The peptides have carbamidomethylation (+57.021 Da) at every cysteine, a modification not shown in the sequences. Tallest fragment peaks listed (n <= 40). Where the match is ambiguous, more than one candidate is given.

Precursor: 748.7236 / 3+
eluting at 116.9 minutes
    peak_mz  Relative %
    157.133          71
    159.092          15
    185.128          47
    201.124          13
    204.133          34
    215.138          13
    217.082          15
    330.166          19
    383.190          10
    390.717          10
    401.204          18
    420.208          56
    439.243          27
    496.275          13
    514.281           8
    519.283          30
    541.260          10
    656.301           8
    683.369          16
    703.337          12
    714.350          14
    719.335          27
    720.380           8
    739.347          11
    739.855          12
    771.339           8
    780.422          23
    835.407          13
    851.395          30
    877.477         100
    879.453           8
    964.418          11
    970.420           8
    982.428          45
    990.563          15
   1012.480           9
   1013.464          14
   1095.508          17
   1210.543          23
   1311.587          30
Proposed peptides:
1. EIWGVEPSDLQIPPPNLPKD, 90%
Modified residues: none | Precursor mass error: +0.7 ppm | Intensity explained: 31%
Assignments: 159.092 is imm W, 215.138 is a2, 383.190 is int. GVEP, 390.717 is y7^2+, 439.243 is y8^2+, 541.260 is int. PSDLQ, 683.369 is y6, 714.350 is b6, 780.422 is y7, 877.477 is y8, 990.563 is y9, 1013.464 is b9

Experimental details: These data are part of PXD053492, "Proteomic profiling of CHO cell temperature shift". The sample was taken from Cricetulus griseus. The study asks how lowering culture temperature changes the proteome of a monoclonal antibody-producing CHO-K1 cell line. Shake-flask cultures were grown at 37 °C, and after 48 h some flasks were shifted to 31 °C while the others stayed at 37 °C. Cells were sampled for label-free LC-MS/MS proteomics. Experimental condition: strain: CHO-K1 (monoclonal antibody producing); material: cells; medium: SFM-II; treatment: temperature shift to 31 °C. Proteins were subjected to digestion with trypsin. Peptides were fragmented with HCD and the spectra were recorded on Orbitrap Eclipse.